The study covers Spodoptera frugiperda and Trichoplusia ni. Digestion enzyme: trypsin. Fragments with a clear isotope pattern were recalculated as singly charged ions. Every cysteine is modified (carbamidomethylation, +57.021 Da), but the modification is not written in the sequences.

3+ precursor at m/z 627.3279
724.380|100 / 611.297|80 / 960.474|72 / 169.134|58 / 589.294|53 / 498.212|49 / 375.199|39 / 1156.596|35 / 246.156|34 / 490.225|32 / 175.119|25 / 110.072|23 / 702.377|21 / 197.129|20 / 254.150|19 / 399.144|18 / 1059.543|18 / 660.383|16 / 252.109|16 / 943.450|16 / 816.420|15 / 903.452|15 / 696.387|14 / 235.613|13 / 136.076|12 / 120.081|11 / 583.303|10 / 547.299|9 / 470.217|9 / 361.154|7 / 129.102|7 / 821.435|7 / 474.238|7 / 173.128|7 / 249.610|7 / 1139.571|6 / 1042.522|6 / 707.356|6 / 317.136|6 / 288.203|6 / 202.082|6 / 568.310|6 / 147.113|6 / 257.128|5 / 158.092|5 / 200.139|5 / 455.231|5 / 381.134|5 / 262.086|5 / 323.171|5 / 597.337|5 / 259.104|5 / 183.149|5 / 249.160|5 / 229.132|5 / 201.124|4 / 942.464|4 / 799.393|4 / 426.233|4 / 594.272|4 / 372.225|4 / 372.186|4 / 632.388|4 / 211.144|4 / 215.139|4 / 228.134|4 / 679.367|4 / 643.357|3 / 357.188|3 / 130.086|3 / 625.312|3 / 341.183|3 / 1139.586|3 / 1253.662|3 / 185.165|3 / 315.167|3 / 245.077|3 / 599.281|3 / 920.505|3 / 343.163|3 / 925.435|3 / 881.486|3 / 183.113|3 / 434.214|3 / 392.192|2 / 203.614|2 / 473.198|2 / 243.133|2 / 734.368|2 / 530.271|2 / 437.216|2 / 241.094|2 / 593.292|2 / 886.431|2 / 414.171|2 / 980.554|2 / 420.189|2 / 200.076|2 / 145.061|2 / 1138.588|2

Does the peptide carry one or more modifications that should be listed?
Yes. Modification entry: oxidation on M3.

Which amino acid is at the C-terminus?
Arginine, i.e. R.

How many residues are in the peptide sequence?
Peptide length = 17 residues.

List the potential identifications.
HNM[+15.9949]VLLPVGSNLVDEAR, 0.99

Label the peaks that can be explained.
110.072: imm. H; 145.061: int. GS; 158.092: y1-NH3; 169.134: int. PV-CO; 175.119: y1; 183.149: int. LP-CO; 197.129: int. PV; 200.076: b3++; 200.139: int. NL-CO; 202.082: int. SN; 211.144: int. LP; 228.134: int. NL; 229.132: y2-NH3; 241.094: b4-NH3++; 245.077: int. DE; 246.156: y2; 249.610: b4++; 252.109: b2; 254.150: int. PVG; 259.104: int. GSN; 262.086: int. NM[+15.9949]; 315.167: int. SNL; 341.183: int. PVGS; 357.188: y3-H2O; 361.154: int. NM[+15.9949]V; 372.186: int. GSNL; 375.199: y3; 381.134: b3-H2O; 399.144: b3; 434.214: b4-CH4SO; 470.217: a4; 473.198: y4-NH3; 474.238: int. NM[+15.9949]VL; 490.225: y4; 498.212: b4; 530.271: y10++; 547.299: b5-CH4SO; 568.310: int. PVGSNL; 583.303: a5; 589.294: y5; 593.292: b5-H2O; 594.272: b5-NH3; 611.297: b5; 660.383: b6-CH4SO; 696.387: a6; 702.377: y6; 707.356: b6-NH3; 724.380: b6; 799.393: y7-NH3; 816.420: y7; 821.435: b7; 886.431: y8-NH3; 903.452: y8; 920.505: b8; 942.464: y9-H2O; 943.450: y9-NH3; 960.474: y9; 1042.522: y10-NH3; 1059.543: y10; 1138.588: y11-H2O; 1139.571: y11-NH3; 1156.596: y11

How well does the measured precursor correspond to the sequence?
theoretical_mz=627.3280; error=-0.2 ppm.

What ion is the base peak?
The m/z 724.380 peak is b6, meaning the first 6 residues (HNMVLL), charge 1+.